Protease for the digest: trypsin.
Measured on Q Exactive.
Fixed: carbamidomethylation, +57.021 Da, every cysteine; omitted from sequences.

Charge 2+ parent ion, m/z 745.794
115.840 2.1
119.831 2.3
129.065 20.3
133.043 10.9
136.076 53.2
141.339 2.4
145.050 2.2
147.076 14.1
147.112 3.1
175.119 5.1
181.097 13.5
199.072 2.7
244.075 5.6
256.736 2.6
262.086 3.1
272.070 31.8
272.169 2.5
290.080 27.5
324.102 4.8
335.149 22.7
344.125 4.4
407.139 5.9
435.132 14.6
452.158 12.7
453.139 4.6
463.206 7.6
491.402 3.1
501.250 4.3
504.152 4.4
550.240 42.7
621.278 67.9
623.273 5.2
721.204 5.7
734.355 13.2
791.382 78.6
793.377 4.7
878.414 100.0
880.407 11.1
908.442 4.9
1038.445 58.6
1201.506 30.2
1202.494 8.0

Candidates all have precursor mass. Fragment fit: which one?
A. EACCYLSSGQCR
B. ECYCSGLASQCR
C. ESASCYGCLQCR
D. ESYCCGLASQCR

B, that is, ECYCSGLASQCR.

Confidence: 99%
Annotated peaks: 133.043: imm(C(cam)) | 136.076: imm(Y) | 175.119: y1 | 262.086: a2 | 272.070: b2-H2O | 290.080: b2 | 324.102: internal CY | 335.149: y2 | 435.132: b3-H2O | 453.139: b3 | 463.206: y3 | 550.240: y4 | 621.278: y5 | 734.355: y6 | 791.382: y7 | 878.414: y8 | 1038.445: y9 | 1201.506: y10